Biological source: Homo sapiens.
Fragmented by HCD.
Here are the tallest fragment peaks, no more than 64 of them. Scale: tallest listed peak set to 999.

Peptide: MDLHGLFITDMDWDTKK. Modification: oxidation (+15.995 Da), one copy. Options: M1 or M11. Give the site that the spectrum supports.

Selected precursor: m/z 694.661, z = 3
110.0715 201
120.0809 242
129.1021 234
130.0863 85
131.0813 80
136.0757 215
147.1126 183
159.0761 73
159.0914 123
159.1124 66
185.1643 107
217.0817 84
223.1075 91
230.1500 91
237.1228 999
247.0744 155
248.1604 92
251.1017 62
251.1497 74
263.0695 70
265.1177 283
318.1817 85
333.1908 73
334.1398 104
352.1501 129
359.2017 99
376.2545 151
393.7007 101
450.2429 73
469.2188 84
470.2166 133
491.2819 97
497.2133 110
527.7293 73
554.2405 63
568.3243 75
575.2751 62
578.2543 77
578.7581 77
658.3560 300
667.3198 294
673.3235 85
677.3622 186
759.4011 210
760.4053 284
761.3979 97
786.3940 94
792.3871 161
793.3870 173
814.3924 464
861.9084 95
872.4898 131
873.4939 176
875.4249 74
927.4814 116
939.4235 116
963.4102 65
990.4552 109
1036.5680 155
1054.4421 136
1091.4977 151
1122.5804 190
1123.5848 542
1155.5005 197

The modification is located at M11, i.e. MDLHGLFITDM[+15.9949]DWDTKK. The ions b6 at 667.3198, b7 at 814.3924 and y9 at 1155.5005 fit M11 and not M1.

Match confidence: 0.98
Peak labels: 814.3924 (b7) | 667.3198 (b6) | 120.0809 (Imm-F) | 129.1021 (y1-H2O) | 110.0715 (Imm-H) | 1155.5005 (y9) | 677.3622 (y5) | 147.1126 (y1) | 793.3870 (y13++) | 792.3871 (y6) | 247.0744 (b2) | 1091.4977 (y9-CH4SO) | 376.2545 (y3) | 1054.4421 (y8) | 470.2166 (y7++) | 159.0914 (Imm-W) | 927.4814 (b8) | 939.4235 (y7) | 497.2133 (b4) | 990.4552 (y8-CH4SO) | 491.2819 (y4) | 861.9084 (y14++) | 786.3940 (a7) | 318.1817 (int(GLF)) | 673.3235 (parent-CH4SO+++) | 130.0863 (y1-NH3) | 469.2188 (a4) | 578.7581 (y9++ isotope) | 578.2543 (y9++) | 875.4249 (y7-CH4SO) | 527.7293 (y8++) | 554.2405 (b5)